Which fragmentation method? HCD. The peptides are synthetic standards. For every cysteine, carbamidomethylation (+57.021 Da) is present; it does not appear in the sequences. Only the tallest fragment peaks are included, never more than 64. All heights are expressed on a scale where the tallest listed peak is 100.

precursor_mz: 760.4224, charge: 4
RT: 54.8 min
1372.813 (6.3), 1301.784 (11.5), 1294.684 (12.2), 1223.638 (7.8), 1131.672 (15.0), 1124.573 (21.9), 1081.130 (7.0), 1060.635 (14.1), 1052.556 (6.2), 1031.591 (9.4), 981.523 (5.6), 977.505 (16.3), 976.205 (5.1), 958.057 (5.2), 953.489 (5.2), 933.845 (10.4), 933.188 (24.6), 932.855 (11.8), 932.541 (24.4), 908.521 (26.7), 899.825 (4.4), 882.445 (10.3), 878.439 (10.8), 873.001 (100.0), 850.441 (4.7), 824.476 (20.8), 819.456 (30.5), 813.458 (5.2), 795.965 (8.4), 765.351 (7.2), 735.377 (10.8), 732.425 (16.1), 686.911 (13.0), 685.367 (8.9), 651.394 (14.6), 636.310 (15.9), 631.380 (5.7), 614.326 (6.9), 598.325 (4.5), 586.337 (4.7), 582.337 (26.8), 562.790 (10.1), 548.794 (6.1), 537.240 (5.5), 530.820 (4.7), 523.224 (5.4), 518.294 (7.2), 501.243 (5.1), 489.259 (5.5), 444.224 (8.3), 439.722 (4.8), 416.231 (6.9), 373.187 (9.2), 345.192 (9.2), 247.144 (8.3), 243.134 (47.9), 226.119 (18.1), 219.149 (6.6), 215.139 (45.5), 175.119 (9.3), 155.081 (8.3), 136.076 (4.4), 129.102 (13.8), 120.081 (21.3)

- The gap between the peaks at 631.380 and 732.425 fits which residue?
  The step is 101.045; threonine (T) has residue mass 101.048 and matches it.

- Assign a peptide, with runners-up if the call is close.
  LEVGDNHLVFVAPGAFAGLAKLSTLTLER [99%]

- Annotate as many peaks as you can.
  y1+ at 175.119, y4+ at 518.294, y5+ at 631.380, y6+ at 732.425, y7+ at 819.456, y8+ at 932.541, y9+ at 1060.635, y9++ at 530.820, y10+ at 1131.672, y12+ at 1301.784, y12++ at 651.394, y13+ at 1372.813, y13++ at 686.911, y15++ at 795.965, y16++ at 824.476, y17++ at 873.001, y17+++ at 582.337, y18++ at 908.521, y19++ at 958.057, y20++ at 1031.591, y21++ at 1081.130, y26+++ at 899.825, y27+++ at 932.855, b2+ at 243.134, b7+ at 765.351, b8+ at 878.439, b8++ at 439.722, b9+ at 977.505, b9++ at 489.259, b10+ at 1124.573, b10++ at 562.790, b11+ at 1223.638, b12+ at 1294.684, a2+ at 215.139, a8+ at 850.441, PG internal at 155.081, VF-CO internal at 219.149, APG internal at 226.119, VF internal at 247.144, PGAF internal at 373.187, PGAFA internal at 444.224, PGAFAG internal at 501.243, imm. F at 120.081, y27+++ iso1 at 933.188